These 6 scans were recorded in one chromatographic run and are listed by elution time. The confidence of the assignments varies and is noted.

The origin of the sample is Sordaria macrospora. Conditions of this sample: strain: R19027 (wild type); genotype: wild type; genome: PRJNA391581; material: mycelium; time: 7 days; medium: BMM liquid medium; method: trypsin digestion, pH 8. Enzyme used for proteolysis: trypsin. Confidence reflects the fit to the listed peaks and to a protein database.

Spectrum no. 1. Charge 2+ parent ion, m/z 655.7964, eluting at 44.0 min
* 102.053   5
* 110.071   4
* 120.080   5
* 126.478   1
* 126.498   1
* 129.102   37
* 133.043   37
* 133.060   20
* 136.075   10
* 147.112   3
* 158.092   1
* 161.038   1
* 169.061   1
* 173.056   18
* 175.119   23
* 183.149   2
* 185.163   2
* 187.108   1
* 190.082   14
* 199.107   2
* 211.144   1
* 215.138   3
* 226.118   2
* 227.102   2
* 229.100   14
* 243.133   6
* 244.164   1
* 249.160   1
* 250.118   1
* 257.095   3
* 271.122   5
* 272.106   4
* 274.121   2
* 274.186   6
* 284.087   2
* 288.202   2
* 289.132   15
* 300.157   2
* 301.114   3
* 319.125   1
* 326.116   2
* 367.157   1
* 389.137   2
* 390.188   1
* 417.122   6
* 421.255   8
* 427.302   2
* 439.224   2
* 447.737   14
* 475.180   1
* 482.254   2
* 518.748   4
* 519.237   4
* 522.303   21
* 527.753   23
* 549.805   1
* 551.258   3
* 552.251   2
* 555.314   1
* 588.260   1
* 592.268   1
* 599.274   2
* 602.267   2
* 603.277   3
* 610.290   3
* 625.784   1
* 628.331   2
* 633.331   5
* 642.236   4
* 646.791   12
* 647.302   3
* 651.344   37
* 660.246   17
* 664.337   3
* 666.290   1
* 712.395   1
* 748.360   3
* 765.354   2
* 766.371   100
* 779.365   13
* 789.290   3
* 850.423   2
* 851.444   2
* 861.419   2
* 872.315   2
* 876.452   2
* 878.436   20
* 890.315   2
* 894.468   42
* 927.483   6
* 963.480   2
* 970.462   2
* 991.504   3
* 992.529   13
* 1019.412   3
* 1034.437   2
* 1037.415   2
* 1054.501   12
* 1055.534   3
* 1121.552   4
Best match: C(+39.99)IC(+57.02)KDETFVR (confidence 75%); or other (confidence 25%)
Observed mass: 1309.578 Da
What each peak is: y1 +R = 175.12, y2 +V = 274.19, y3 +F = 421.26, y4 +T = 522.30, y5 +E = 651.34, y6 +D = 766.37, y7 +K = 894.47, y7^2+ = 447.74, y8 +C(+57.02) = 1054.50, y8^2+ = 527.75, b2 +C(+39.99)I = 257.10, b3 +C(+57.02) = 417.12, b5 +KD = 660.25, b6 +E = 789.29, b8 +TF = 1037.42, y1-NH3 = 158.09, y5-H2O = 633.33, y6-H2O = 748.36, y7-H2O = 876.45, y7-NH3^2+ = 439.22, y8-H2O^2+ = 518.75, y8-NH3^2+ = 519.24, b5-H2O = 642.24, a2 = 229.10, precursor-H2O^2+ = 646.79, int IC(+57.02) = 274.12, int C(+57.02)K = 289.13, imm. F = 120.08, imm. C(cam) = 133.04

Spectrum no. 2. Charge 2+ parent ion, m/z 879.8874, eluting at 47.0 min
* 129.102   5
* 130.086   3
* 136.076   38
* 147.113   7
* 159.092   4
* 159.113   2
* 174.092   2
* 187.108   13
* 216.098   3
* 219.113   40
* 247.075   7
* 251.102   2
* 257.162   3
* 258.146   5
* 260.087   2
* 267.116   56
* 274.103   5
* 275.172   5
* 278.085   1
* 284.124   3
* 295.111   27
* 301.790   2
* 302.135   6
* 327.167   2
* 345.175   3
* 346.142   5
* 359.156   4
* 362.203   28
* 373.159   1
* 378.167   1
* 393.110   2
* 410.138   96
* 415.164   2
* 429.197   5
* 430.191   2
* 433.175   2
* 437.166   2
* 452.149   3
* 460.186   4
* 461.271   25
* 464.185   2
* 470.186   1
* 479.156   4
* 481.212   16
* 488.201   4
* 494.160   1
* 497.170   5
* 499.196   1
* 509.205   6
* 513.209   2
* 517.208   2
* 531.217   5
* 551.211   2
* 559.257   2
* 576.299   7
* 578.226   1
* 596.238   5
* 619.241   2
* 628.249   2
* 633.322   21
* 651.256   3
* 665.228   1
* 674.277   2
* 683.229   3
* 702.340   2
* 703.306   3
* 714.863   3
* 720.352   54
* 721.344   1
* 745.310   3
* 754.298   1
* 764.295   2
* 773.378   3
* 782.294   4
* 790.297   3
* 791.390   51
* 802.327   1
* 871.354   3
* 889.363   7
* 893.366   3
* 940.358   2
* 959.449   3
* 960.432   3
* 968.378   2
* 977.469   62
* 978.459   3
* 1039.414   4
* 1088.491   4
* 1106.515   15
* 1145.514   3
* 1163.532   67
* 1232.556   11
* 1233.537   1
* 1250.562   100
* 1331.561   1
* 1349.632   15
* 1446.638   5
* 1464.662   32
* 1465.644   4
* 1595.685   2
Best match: YMDVSGEWASGDVSQK (confidence 99%)
Molecular formula: C75H111N19O28S
Share of listed intensity explained: 85%
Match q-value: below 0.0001
Source protein: Glutaminase GtaA (SMACR_06286, A0A8S8ZZ04)
Observed mass: 1757.760 Da
What each peak is: y1 +K = 147.11, y2 +Q = 275.17, y3 +S = 362.20, y4 +V = 461.27, y5 +D = 576.30, y6 +G = 633.32, y7 +S = 720.35, y8 +A = 791.39, y9 +W = 977.47, y10 +E = 1106.52, y11 +G = 1163.53, y12 +S = 1250.56, y13 +V = 1349.63, y14 +D = 1464.66, y15 +M = 1595.69, b2 +YM = 295.11, b3 +D = 410.14, b4 +V = 509.21, b5 +S = 596.24, b7 +GE = 782.29, b8 +W = 968.38, b9 +A = 1039.41, y1-H2O = 129.10, y1-NH3 = 130.09, y2-H2O = 257.16, y2-NH3 = 258.15, y3-NH3 = 345.18, y7-H2O = 702.34, y8-H2O = 773.38, y9-H2O = 959.45, y9-NH3 = 960.43, y10-H2O = 1088.49, y11-H2O = 1145.51, y12-H2O = 1232.56, y12-NH3 = 1233.54, y14-H2O = 1446.64, b5-H2O = 578.23, b7-H2O = 764.30, a2 = 267.12, a4 = 481.21, int VS-CO = 159.11, int VS = 187.11, int SQ = 216.10, int MD = 247.08, int SGD = 260.09, int SGE = 274.10, int DVS-H2O = 284.12, int DVS = 302.14, int MDV = 346.14, int DVSG = 359.16, int DVSQ = 430.19, int MDVS = 433.18, imm. Y = 136.08, imm. W = 159.09

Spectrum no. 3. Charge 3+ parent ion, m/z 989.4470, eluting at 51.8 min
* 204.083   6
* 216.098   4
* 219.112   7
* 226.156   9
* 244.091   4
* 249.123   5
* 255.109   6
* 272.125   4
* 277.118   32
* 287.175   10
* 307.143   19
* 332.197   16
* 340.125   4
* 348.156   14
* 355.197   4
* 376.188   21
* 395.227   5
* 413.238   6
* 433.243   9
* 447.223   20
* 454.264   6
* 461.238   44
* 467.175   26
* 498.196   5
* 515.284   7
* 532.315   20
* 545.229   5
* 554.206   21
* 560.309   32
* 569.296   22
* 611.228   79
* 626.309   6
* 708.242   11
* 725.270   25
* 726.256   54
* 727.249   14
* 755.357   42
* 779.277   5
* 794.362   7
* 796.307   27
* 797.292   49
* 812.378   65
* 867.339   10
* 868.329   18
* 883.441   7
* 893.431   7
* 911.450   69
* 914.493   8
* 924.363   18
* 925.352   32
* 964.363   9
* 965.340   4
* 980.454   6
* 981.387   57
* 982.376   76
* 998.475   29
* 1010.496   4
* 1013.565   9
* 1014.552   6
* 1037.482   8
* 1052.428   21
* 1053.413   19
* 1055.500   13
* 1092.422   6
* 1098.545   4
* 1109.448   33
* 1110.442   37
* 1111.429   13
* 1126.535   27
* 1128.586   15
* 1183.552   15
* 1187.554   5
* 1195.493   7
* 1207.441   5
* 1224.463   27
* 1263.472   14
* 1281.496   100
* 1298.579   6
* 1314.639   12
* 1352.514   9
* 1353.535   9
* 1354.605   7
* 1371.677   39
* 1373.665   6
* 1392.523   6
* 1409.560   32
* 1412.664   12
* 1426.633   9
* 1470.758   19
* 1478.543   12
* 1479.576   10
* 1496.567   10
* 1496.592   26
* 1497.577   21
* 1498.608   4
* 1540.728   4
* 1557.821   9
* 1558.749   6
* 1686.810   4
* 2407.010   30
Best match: LAFEVPKEVDGEGVSGAGNGAGGAAN(+0.98)GSC(+57.02)C(+57.02)K (confidence 75%); or LAFEVPKEVDGEGVSGAGN(+0.98)GAGGAANGSC(+57.02)C(+57.02)K (confidence 15%)
Too few site-determining ions to place the modification firmly.
Source protein: Amine oxidase (SMACR_00731, A0A8S9A3S4)
Observed mass: 2965.319 Da
What each peak is (best match): y2 +C(+57.02)K = 307.14, y3 +C(+57.02) = 467.18, y4 +S = 554.21, y5 +G = 611.23, y6 +N(+0.98) = 726.26, y7 +A = 797.29, y8 +A = 868.33, y9 +G = 925.35, y10 +G = 982.38, y11 +A = 1053.41, y12 +G = 1110.44, y13 +N = 1224.46, y14 +G = 1281.50, y15 +A = 1352.51, y16 +G = 1409.56, y17 +S = 1496.59, y26 = 2407.01, b3 +LAF = 332.20, b4 +E = 461.24, b5 +V = 560.31, b8 +PKE = 914.49, b9 +V = 1013.57, b10 +D = 1128.59, b13 +GEG = 1371.68, b14 +V = 1470.76, y6-H2O = 708.24, y7-H2O = 779.28, y10-H2O = 964.36, y10-NH3 = 965.34, y12-H2O = 1092.42, y13-NH3 = 1207.44, y14-H2O = 1263.47, y16-NH3 = 1392.52, y17-NH3 = 1479.58, y26-NH3^2+ = 1195.49, a4 = 433.24, a5 = 532.32, int SGA = 216.10, int AF = 219.11, int PK = 226.16, int GEG = 244.09, int FE-CO = 249.12, int VDG = 272.13, int FE = 277.12, int AFE = 348.16, int PKE = 355.20, int FEV = 376.19, int AFEV = 447.22, int EVPK = 454.26, int PKEVD = 569.30

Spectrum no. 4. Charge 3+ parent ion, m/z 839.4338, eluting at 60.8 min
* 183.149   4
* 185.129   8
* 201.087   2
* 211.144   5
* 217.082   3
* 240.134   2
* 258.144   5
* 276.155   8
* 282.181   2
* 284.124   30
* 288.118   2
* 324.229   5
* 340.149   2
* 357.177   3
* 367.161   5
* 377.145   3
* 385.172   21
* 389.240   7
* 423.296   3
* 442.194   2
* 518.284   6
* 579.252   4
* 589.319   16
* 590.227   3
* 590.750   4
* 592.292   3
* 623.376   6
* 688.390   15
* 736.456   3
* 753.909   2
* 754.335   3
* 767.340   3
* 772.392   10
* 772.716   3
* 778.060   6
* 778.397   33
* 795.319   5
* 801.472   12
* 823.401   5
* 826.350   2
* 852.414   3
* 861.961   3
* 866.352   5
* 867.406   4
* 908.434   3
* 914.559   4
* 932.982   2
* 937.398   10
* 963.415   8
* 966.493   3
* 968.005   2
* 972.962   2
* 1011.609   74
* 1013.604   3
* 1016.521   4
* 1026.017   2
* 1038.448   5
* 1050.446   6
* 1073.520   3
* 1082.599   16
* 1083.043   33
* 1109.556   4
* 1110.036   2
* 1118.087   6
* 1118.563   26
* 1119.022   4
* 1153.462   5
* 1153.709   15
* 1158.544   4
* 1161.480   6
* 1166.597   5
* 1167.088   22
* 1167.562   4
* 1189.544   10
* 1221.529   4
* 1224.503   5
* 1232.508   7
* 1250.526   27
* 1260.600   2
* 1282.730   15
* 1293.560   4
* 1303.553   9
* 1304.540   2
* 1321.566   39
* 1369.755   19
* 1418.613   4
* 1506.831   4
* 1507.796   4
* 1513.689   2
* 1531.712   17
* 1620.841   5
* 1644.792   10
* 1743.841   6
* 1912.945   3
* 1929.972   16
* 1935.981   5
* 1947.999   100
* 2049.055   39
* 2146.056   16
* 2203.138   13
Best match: LAPADTPETNHSEAAPLLVAEIEK (confidence 99%)
Molecular formula: C110H178N28O39
Share of listed intensity explained: 50%
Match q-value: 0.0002
Source protein: Superoxide dismutase (SMACR_03915, A0A8S9A464)
Observed mass: 2515.280 Da
What each peak is: y2 +EK = 276.16, y3 +I = 389.24, y4 +E = 518.28, y5 +A = 589.32, y6 +V = 688.39, y7 +L = 801.47, y8 +L = 914.56, y9 +P = 1011.61, y12 +EAA = 1282.73, y13 +S = 1369.76, y14 +H = 1506.83, y14^2+ = 753.91, y15 +N = 1620.84, y18 +PET = 1948.00, y19 +T = 2049.06, y22^2+ +PAD = 1166.60, y22^3+ = 778.06, b2 +LA = 185.13, b3 +P = 282.18, y2-H2O = 258.14, y18-H2O = 1929.97, y19-NH3^2+ = 1016.52, y20-H2O = 2146.06, y21-NH3^2+ = 1109.56, int PL-CO = 183.15, int EA = 201.09, int PL = 211.14, int DT = 217.08, int APA = 240.13, int PAD = 284.12, int ADT = 288.12, int PLL = 324.23, int PADT = 385.17, int PLLV = 423.30, int PETN = 442.19, int PETNH = 579.25, int PLLVAE = 623.38

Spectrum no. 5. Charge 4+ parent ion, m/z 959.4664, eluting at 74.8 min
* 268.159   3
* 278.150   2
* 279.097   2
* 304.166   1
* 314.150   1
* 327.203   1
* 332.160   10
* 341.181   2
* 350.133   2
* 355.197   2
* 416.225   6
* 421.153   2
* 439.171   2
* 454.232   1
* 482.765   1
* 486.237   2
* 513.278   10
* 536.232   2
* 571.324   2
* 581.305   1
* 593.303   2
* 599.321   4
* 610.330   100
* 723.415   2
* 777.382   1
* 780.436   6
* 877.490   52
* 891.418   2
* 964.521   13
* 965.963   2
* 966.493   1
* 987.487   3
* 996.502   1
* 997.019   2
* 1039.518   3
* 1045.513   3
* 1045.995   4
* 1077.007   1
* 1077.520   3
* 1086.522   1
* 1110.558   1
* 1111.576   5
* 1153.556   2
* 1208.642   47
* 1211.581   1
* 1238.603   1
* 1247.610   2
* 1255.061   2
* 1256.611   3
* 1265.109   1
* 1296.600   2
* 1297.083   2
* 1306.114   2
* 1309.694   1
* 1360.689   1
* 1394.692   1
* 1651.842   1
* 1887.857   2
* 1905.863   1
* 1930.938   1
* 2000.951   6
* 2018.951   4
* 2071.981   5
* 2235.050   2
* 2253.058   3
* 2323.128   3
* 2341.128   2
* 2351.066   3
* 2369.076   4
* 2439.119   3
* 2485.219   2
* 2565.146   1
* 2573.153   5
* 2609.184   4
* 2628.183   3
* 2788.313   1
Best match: EKT(+79.97)PPPEDAAVNPLHQTLAYDASTPFSPGLPPPSGR (confidence 80%); or other (confidence 20%)
Observed mass: 3833.836 Da
What each peak is: y4 = 416.23, y5 +P = 513.28, y6 +P = 610.33, y7 +L = 723.42, y8 +G = 780.44, y9 +P = 877.49, y10 +S = 964.52, y10^2+ = 482.77, y12 +PF = 1208.64, y13 +T = 1309.69, b17 = 1905.86, b18 +L = 2018.95, b20 +AY = 2253.06, b22 +DA = 2439.12, y6-NH3 = 593.30, b3-H3PO4 = 341.18, b3-H2O = 421.15, b17-H2O = 1887.86, b18-H2O = 2000.95, b19-H2O = 2071.98, b20-H2O = 2235.05, b21-NH3 = 2351.07, b22-H3PO4 = 2341.13, b23-NH3^2+ = 1255.06, b24-H2O = 2609.18, b24-H3PO4^2+ = 1265.11, int YD = 279.10, int PFS-H2O = 314.15, int PFS = 332.16, int AYD = 350.13, int SPGL = 355.20, int PFSPG = 486.24, int PPPED = 536.23, int PFSPGL = 599.32

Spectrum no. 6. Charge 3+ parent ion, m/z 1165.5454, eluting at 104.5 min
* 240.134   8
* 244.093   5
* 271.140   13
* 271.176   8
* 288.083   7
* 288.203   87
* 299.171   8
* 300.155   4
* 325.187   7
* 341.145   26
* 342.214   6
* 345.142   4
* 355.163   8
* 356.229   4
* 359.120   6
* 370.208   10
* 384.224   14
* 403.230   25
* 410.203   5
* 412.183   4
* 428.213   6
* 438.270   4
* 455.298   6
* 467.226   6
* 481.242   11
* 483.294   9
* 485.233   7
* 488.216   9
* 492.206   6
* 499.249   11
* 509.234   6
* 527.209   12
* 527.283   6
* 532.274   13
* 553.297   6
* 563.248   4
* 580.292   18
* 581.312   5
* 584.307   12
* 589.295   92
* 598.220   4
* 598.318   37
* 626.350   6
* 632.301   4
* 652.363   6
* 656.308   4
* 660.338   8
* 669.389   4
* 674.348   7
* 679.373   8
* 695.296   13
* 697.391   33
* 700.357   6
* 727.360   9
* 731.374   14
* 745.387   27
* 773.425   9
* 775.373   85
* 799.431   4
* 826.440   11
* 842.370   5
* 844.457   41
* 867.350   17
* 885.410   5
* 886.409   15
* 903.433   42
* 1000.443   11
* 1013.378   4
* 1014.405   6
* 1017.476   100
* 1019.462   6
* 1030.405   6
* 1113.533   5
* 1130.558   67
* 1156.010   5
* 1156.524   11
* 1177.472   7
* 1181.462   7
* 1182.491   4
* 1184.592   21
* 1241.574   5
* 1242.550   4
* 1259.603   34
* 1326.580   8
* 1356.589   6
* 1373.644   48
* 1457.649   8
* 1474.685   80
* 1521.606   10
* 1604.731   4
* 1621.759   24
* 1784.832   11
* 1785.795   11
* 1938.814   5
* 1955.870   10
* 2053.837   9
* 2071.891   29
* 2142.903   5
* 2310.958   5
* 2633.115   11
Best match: VAGAALDVFPNEPAAN(+0.98)GDYFTNELNQWGEDLR (confidence 95%)
Molecular formula: C155H224N40O53
Share of listed intensity explained: 73%
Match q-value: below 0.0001
Source protein: 2-oxoglutarate reductase (SMACR_04507, A0A8S8ZX46)
Observed mass: 3493.614 Da
What each peak is: y2 +LR = 288.20, y3 +D = 403.23, y4 +E = 532.27, y5 +G = 589.30, y6 +W = 775.37, y7 +Q = 903.43, y8 +N = 1017.48, y8^2+ = 509.23, y9 +L = 1130.56, y10 +E = 1259.60, y11 +N = 1373.64, y12 +T = 1474.69, y13 +F = 1621.76, y14 +Y = 1784.83, y17 +N(+0.98)GD = 2071.89, y20^2+ +PAA = 1156.01, b4 = 299.17, b5 +A = 370.21, b6 +L = 483.29, b7 +D = 598.32, b8 +V = 697.39, b9 +F = 844.46, b12 +PNE = 1184.59, y2-NH3 = 271.18, y7-H2O = 885.41, y7-NH3 = 886.41, y8-NH3 = 1000.44, y9-NH3 = 1113.53, y12-NH3 = 1457.65, y13-NH3 = 1604.73, b8-H2O = 679.37, b9-H2O = 826.44, a5 = 342.21, a6 = 455.30, a8 = 669.39, int PAA = 240.13, int NE = 244.09, int AGAA = 271.14, int N(+0.98)GD = 288.08, int ALD = 300.16, int PNE = 341.15, int TNE = 345.14, int PAAN(+0.98) = 355.16, int AN(+0.98)GD = 359.12, int YFT = 412.18, int ELNQ = 485.23, int FPNE = 488.22, int FTNE = 492.21, int PAAN(+0.98)GD = 527.21